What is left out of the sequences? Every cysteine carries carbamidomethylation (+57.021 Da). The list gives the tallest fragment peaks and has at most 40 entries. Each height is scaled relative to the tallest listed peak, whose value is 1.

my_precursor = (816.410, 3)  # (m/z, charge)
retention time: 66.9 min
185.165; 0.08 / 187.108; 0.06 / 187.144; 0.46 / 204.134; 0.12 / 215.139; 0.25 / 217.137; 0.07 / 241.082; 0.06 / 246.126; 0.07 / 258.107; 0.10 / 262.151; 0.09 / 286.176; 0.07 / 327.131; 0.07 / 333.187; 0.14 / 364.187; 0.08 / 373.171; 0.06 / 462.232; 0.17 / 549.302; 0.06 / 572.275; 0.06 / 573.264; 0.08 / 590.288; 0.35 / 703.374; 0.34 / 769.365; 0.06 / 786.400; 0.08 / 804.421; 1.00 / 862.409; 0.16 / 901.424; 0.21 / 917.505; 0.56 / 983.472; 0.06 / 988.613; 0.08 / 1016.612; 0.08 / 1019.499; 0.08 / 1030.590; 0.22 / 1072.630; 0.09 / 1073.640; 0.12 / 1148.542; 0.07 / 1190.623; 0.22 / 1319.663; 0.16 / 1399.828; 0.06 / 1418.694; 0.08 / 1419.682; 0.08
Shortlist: {"TLAENSGLDVQECLITLQEASR": "secure, 99%"}
PTMs: only the fixed ones | Chemical formula: C101H171N29O39S | Intensity explained: 74% | Taxon: Leishmania mexicana | Precursor neutral mass: 2446.208 Da
Assigned peaks:
y_2+	262.15
y_3+	333.19
y_4+	462.23
y_5+	590.29
y_6+	703.37
y_7+	804.42
y_8+	917.51
y_9+	1030.59
y_10+	1190.62
y_11+	1319.66
b_2+	215.14
b_3+	286.18
b_8+	786.40
b_9+	901.42
y_5-H2O+	572.28
y_5-NH3+	573.26
b_10-NH3+	983.47
a_2+	187.14
int. QE	258.11
int. SGLD	373.17

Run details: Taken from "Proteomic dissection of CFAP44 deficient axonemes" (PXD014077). The sample was sourced from Leishmania mexicana MHOM/GT/2001/U1103. Sample conditions: strain: MHOM/GT/2001/U1103 Cas9 T7; material: flagellar skeletons (axonemes) of promastigotes; genotype: parental (Cas9 T7); extract: detergent- and salt-insoluble flagellar skeleton fraction. The protease used was trypsin. Peptides were fragmented with HCD and the spectra were recorded on Q Exactive.